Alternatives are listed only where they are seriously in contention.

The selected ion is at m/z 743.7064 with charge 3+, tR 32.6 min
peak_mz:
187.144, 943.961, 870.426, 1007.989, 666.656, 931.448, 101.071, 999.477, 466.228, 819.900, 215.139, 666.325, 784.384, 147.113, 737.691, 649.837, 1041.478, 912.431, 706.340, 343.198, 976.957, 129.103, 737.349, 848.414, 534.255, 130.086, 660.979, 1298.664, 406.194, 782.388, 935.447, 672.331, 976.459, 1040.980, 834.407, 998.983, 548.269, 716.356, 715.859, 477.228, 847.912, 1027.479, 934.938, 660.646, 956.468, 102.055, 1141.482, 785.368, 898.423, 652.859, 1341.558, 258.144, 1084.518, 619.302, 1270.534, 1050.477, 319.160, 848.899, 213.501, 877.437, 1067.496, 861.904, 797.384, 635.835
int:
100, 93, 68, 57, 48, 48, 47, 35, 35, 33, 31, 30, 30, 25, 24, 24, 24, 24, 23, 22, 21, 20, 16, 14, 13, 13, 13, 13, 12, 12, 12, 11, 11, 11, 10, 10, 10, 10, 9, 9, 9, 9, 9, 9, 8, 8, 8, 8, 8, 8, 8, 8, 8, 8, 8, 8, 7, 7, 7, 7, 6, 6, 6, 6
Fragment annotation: {"147.113": "y1+ +K", "319.160": "y3+ +GD", "406.194": "y4+ +S", "477.228": "y5+ +A", "548.269": "y6+ +A", "619.302": "y7+ +A", "706.340": "y8+ +S", "931.448": "y10+ +PQ", "466.228": "y10++", "715.859": "y15++", "784.384": "y16++ +H", "819.900": "y17++ +A", "870.426": "y18++ +T", "943.961": "y19++ +F", "1007.989": "y20++ +Q", "672.331": "y20+++", "215.139": "b2+ +TL", "343.198": "b3+ +Q", "1298.664": "b12+", "649.837": "b12++", "129.103": "y1-H2O+", "130.086": "y1-NH3+", "861.904": "y18-NH3++", "935.447": "y19-NH3++", "998.983": "y20-H2O++", "999.477": "y20-NH3++", "782.388": "b7-NH3+", "187.144": "a2+", "101.071": "imm. Q", "716.356": "y15++ M+1"}
Assignment: TLQFTAHRASGQPQSAAASGDK (prob. 0.99)
Modifications: none; Calculated monoisotopic mass: 2228.0934 Da; Mass error: +1.8 ppm; Intensity explained: 66%; Cleavages seen: 14 of 21; Protein: ADP-ribosylation factor GTPase-activating protein 1 (Arfgap1, Q9EPJ9); Position in protein: 141-162; Taxon: Mus musculus

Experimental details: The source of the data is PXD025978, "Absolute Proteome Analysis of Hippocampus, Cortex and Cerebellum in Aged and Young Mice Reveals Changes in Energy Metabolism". The sample was prepared from Mus musculus. Conditions of this sample: strain: C57BL/10J; extract: SDS lysate, MED FASP LysC and trypsin digest. Digested with trypsin. Run on Q Exactive HF, fragmented with HCD.